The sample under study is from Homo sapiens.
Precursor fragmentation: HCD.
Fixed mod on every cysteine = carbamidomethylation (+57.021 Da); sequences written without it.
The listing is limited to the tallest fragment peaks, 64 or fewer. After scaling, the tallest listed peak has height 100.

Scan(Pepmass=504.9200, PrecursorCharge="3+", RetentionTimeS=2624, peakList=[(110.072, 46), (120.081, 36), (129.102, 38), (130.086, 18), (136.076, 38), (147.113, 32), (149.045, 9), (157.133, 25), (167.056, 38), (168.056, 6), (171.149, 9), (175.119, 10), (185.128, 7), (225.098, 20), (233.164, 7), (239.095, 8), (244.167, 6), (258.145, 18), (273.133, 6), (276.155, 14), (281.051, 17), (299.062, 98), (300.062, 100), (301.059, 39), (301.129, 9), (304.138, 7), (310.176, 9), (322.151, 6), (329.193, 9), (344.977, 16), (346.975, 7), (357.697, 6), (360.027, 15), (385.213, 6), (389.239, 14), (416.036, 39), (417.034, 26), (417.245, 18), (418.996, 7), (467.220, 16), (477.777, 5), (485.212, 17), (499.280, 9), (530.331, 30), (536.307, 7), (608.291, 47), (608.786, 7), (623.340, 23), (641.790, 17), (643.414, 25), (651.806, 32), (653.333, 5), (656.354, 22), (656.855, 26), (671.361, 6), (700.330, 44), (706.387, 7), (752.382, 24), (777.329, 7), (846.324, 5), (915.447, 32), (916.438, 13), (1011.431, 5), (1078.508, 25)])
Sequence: LPSHYYESFLEK
P(correct): 90%
Mods: none; Molecular formula: C72H101N15O21; Error: +5.6 ppm; Intensity explained: 41%; Taxon: Homo sapiens; Observed mass: 1511.738 Da; Residues the ladder does not order: none
Peaks accounted for: 110.072 = immonium H; 120.081 = immonium F; 129.102 = y1-H2O; 130.086 = y1-NH3; 136.076 = immonium Y; 147.113 = y1; 258.145 = y2-H2O; 276.155 = y2; 304.138 = internal PSH-H2O; 322.151 = internal PSH; 389.239 = y3; 467.220 = y11³⁺; 485.212 = internal PSHY; 536.307 = y4; 608.291 = y9²⁺; 623.340 = y5; 651.806 = y10²⁺; 700.330 = y11²⁺; 752.382 = y6; 915.447 = y7; 1078.508 = y8